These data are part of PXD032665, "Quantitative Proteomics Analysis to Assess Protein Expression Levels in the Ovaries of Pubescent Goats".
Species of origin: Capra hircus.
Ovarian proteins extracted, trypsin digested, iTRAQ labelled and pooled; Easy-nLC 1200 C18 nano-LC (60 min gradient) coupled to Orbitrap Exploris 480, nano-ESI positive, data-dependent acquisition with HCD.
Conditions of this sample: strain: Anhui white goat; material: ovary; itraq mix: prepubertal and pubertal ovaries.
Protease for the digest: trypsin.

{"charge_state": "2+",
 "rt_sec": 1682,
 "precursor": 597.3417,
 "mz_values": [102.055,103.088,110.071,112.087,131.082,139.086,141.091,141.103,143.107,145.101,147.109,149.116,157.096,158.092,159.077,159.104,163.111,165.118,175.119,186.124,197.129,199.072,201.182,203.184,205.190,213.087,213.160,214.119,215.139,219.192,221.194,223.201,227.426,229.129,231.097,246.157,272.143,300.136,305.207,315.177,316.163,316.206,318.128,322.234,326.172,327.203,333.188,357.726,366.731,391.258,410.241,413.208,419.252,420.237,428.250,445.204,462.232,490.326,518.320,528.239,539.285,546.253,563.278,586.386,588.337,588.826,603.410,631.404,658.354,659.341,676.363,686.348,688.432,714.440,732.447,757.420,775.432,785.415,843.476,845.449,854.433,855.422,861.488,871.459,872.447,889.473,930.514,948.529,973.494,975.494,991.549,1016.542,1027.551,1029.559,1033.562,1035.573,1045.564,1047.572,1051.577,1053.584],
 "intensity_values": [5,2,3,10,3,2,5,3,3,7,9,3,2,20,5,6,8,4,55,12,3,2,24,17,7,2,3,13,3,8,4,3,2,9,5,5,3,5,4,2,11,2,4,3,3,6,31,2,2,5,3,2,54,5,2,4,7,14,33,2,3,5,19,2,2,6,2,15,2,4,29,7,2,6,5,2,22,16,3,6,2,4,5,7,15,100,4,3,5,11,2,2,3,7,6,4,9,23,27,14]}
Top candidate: [iTRAQ8plex]-NVLTESAR, probability 99%
Precursor error: -2.5 ppm
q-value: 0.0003
Residues whose order the peaks leave open: none
Peak labels:
102.055,immonium E
112.087,immonium R-NH3
131.082,int. SA-CO
158.092,y1-NH3
159.077,int. SA
175.119,y1
197.129,int. LT-H2O
213.087,int. TE-H2O
213.160,int. VL
215.139,int. LT
229.129,y2-NH3
231.097,int. TE
246.157,y2
315.177,y3-H2O
316.163,y3-NH3
318.128,int. TES
333.188,y3
391.258,a1
419.252,b1
445.204,y4-NH3
462.232,y4
490.326,a2
518.320,b2
546.253,y5-NH3
563.278,y5
588.337,p-H2O^2
588.826,p-NH3^2
603.410,a3
631.404,b3
658.354,y6-H2O
659.341,y6-NH3
676.363,y6
714.440,b4-H2O
732.447,b4
757.420,y7-H2O
775.432,y7
843.476,b5-H2O
861.488,b5
930.514,b6-H2O
948.529,b6